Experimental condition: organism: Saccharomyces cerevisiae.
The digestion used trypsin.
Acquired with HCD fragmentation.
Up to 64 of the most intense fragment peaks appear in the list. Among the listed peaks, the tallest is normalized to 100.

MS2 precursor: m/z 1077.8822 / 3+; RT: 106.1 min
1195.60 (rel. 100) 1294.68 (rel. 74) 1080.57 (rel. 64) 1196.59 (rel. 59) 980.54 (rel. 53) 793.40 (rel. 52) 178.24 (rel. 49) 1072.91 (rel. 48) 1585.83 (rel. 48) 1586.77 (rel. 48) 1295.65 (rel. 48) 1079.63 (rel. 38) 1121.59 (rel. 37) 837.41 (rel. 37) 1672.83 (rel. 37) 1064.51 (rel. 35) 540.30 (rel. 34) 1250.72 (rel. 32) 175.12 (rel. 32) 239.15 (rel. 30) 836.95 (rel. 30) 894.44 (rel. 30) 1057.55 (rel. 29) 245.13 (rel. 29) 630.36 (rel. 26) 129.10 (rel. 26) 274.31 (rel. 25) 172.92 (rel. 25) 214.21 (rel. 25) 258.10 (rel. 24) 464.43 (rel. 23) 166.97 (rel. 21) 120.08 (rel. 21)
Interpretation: QKTDGNSFLINLIDSPGHVDFSSEVTAALR
Chance of being right: 60%
Labelled peaks: 175.12: y1 | 1080.57: y10 | 1195.60: y11 | 1294.68: y12 | 1585.83: y15 | 793.40: y15²⁺ | 1672.83: y16 | 894.44: y17²⁺ | 239.15: b2-H2O | 120.08: b2-H2O²⁺